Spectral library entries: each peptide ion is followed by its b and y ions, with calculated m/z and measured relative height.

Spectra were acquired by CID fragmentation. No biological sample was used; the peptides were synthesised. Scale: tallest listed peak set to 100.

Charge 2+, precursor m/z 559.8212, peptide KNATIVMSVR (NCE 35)
  175.119[4] y1
  243.145[3] b2
  274.187[6] y2
  296.168[1] y5 2+
  314.182[2] b3
  314.195[2] b6 2+
  361.219[1] y3
  379.715[1] b7 2+
  403.234[2] y7 2+
  415.230[1] b4
  423.231[2] b8 2+
  438.752[2] y8 2+
  472.765[3] b9 2+
  492.260[2] y4
  528.314[100] b5
  591.328[1] y5
  627.382[2] b6
  704.412[2] y6
  758.423[2] b7
  805.460[1] y7
  845.455[10] b8
  876.497[3] y8
  944.523[5] b9
  990.540[3] y9

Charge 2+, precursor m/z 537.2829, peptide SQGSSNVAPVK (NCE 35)
  216.098[27] b2
  246.181[2] y2
  257.173[1] y5 2+
  273.119[4] b3
  314.195[1] y6 2+
  343.234[99] y3
  360.151[5] b4
  414.271[46] y4
  447.183[2] b5
  493.767[5] y10 2+
  513.340[8] y5
  561.226[2] b6
  627.382[7] y6
  660.295[23] b7
  714.414[39] y7
  731.332[46] b8
  801.446[8] y8
  828.385[2] b9
  858.468[100] y9
  927.453[22] b10
  986.527[1] y10

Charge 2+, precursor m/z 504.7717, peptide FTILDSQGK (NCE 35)
  147.113[1] y1
  204.134[2] y2
  249.123[34] b2
  324.172[1] y6 2+
  332.193[1] y3
  362.207[8] b3
  380.714[12] y7 2+
  419.225[13] y4
  431.237[3] y8 2+
  475.292[18] b4
  534.252[46] y5
  590.318[9] b5
  647.336[70] y6
  677.350[2] b6
  760.420[100] y7
  805.409[3] b7
  861.468[7] y8
  862.430[2] b8

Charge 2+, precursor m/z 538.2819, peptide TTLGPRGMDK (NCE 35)
  203.103[7] b2
  262.140[7] y2
  316.187[3] b3
  342.195[2] b7 2+
  352.181[2] y6 2+
  373.208[2] b4
  380.692[12] y7 2+
  393.180[1] y3
  437.234[100] y8 2+
  450.202[8] y4
  465.229[3] b9 2+
  470.261[1] b5
  487.758[17] y9 2+
  606.303[2] y5
  626.362[5] b6
  683.383[3] b7
  703.356[14] y6
  760.377[51] y7
  814.424[11] b8
  873.461[30] y8
  929.451[45] b9
  974.509[1] y9